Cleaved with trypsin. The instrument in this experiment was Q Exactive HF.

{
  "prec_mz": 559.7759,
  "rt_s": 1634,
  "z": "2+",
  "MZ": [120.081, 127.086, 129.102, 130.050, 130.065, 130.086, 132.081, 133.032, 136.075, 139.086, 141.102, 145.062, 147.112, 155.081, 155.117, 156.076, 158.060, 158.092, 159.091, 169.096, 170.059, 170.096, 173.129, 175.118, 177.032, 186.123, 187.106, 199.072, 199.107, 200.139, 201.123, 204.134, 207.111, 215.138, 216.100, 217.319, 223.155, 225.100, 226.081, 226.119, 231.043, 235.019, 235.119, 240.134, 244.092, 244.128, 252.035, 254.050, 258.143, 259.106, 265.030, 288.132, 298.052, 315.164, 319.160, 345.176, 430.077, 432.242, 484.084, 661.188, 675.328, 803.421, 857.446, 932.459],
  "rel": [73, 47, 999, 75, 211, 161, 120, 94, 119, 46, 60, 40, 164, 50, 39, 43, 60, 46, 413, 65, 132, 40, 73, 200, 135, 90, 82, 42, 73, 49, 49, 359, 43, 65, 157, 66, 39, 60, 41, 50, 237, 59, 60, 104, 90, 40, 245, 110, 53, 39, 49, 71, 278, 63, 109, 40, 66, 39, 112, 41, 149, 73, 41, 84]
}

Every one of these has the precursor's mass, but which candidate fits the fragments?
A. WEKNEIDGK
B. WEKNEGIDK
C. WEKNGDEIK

Selected: A, WEKNEIDGK.

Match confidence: confident, 99%
Fragment assignments:
129.102	y1-H2O
130.086	y1-NH3
147.112	y1
159.091	imm(W)
186.123	y2-H2O
187.106	y2-NH3
204.134	y2
288.132	a2
319.160	y3
432.242	y4
675.328	y6
803.421	y7
932.459	y8